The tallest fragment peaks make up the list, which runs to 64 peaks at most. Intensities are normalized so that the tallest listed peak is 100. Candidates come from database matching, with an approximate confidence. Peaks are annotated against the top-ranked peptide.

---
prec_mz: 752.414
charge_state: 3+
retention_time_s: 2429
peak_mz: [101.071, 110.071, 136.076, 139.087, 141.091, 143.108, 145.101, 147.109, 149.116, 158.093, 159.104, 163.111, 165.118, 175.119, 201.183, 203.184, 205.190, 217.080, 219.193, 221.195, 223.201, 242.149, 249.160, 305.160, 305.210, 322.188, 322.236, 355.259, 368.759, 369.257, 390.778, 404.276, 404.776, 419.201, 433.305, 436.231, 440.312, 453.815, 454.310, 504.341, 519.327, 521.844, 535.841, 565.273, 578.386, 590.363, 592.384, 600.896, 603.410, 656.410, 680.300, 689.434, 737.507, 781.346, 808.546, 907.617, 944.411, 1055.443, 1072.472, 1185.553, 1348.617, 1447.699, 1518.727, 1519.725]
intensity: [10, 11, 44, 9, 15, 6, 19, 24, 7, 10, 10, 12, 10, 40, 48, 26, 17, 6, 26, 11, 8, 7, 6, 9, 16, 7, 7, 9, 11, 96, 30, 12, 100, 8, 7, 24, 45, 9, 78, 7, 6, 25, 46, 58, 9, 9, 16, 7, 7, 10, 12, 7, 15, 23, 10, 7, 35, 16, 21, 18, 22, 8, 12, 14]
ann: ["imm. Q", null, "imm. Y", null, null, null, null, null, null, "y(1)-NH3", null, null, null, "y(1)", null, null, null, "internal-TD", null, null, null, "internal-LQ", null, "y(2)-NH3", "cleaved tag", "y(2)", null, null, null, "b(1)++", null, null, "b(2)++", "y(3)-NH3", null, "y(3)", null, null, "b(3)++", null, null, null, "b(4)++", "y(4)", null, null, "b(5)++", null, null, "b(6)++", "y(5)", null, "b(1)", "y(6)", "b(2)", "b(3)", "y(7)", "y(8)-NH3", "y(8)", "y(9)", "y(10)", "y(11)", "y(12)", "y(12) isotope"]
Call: [+304.2054]-K[+304.2054]AVYLQYTDENFR - confident, 99%
Elemental formula: C89[13C]14H159N25[15N]2O29
Calculated mass: 2254.2207 Da
Share of listed intensity explained: 63%
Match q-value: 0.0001
Precursor neutral mass: 2254.220 Da

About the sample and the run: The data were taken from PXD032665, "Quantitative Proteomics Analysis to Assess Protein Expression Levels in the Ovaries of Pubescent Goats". Derived from Capra hircus. Conditions of this sample: strain: Anhui white goat; material: ovary; itraq mix: prepubertal and pubertal ovaries. Digested with trypsin. Acquisition instrument: Q Exactive HF.